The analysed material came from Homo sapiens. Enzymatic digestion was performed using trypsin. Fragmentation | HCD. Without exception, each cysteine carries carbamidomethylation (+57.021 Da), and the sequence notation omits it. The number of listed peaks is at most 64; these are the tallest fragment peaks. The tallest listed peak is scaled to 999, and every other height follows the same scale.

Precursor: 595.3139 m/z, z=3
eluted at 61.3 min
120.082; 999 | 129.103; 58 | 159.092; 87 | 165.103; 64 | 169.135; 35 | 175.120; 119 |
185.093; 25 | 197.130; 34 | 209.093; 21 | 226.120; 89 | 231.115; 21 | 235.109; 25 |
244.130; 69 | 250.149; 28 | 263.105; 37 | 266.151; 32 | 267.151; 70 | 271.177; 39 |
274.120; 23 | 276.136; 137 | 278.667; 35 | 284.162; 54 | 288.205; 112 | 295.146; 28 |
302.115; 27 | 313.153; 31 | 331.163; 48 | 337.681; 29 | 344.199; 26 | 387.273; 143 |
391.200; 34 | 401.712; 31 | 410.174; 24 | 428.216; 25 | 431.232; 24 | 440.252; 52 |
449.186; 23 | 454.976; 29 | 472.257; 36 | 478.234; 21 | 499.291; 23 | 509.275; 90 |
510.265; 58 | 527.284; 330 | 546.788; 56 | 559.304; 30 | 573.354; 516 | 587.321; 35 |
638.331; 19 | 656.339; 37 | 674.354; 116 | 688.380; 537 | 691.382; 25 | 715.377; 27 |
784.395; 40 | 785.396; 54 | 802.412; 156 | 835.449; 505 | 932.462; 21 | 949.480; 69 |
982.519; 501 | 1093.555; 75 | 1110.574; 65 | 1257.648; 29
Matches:
1. DKSPVFQFFDWVLR - 99%
From protein: Urea transporter 2 (SLC14A2, Q15849); Location: 573-586; Species: Homo sapiens; Precursor neutral mass: 1782.920 Da; Residues whose order the peaks leave open: D1-K2
Annotation:
Imm-F	120.082
Imm-W	159.092
int. PV-CO	169.135
y1	175.120
int. SP	185.093
int. PV	197.130
b2-H2O	226.120
int. FD-CO	235.109
b2	244.130
int. FD	263.105
int. SPV-H2O	266.151
int. FF-CO	267.151
y2-NH3	271.177
int. DW-CO	274.120
int. FQ	276.136
y4-NH3 2+	278.667
int. SPV	284.162
y2	288.205
int. FF	295.146
int. DW	302.115
b3-H2O	313.153
b3	331.163
b6 2+	337.681
int. PVF	344.199
y3	387.273
b7 2+	401.712
int. FFD	410.174
b4	428.216
int. SPVF	431.232
int. FDW	449.186
int. PVFQ	472.257
a5	499.291
b5-H2O	509.275
b5	527.284
y8-H2O 2+	546.788
y4	573.354
b6-H2O	656.339
b6	674.354
y5	688.380
b7-H2O	784.395
b7	802.412
y6	835.449
b8-NH3	932.462
b8	949.480
y7	982.519
y8-NH3	1093.555
y8	1110.574
y9	1257.648